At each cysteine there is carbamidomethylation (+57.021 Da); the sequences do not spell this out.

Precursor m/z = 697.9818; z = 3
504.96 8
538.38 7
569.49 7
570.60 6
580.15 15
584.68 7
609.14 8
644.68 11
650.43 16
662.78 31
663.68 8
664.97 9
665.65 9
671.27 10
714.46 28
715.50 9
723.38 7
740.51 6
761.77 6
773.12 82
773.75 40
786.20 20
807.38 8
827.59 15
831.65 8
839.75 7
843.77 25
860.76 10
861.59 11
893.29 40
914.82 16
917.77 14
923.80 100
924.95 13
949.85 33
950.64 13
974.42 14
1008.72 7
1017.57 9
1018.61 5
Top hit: GHLGDQDFFTM[+15.9949]IGM[+15.9949]EHPK (0.90)
Modifications: oxidation on M11 and oxidation on M14 | Elemental formula: C91H134N24O29S2 | Intensity explained: 23% | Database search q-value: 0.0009 | Protein: Xyloside xylosyltransferase 1 (XXYLT1, Q8NBI6) | Protein's organism: Homo sapiens | Order not shown by the fragments: G1-H2, G4-D7, G13-K18
Identified fragments: y6 = 714.46, y7 = 827.59, y8 = 974.42, y15(2+) = 893.29, y16(2+) = 949.85, b7 = 723.38, b9 = 1017.57, y6 isotope = 715.50, b9 isotope = 1018.61

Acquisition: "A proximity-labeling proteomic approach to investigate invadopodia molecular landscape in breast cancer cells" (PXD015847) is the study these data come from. This sample is of Homo sapiens origin. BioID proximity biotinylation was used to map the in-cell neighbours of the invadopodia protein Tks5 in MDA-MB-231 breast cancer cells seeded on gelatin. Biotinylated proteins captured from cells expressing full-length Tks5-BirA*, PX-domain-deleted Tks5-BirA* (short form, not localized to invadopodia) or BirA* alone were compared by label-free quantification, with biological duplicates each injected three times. Digestion enzyme: trypsin. For these measurements the instrument was LTQ Orbitrap Velos. Fragment m/z values are accurate only to about 0.5.